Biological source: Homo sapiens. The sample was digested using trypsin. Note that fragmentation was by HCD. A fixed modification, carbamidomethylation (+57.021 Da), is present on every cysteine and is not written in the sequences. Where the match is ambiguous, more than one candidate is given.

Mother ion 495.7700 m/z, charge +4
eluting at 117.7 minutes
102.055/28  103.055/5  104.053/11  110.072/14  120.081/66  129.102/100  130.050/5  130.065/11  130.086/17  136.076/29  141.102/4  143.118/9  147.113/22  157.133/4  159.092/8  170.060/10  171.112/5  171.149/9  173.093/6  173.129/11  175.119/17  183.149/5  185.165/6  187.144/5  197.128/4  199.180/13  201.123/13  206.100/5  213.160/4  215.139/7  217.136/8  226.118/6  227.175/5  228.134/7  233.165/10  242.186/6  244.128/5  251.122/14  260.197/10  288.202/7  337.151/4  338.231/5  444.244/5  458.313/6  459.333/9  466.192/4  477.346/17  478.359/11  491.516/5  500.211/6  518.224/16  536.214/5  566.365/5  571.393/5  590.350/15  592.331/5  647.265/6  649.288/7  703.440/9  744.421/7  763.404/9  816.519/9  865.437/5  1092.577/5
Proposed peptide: EDKYEEEIKLLSDKLK
Estimated probability: 90%
Modified residues: none
Chemical formula: C88H146N20O31
Precursor error: +2.3 ppm
Matched intensity: 39%
Bonds covered: 5 of 15
Protein match: Tropomyosin alpha-4 chain (TPM4, P67936)
Protein positions: 182-197
Protein's organism: Homo sapiens
Precursor neutral mass: 1979.051 Da
Matched peaks:
a1: 102.055
y1-H2O: 129.102
y1-NH3: 130.086
imm. Y: 136.076
y1: 147.113
y2-H2O: 242.186
y2: 260.197
internal LSDK: 444.244
precursor-NH3^4: 491.516
b4-H2O: 518.224
y5: 590.350
b5-H2O: 647.265
y6: 703.440
y7: 816.519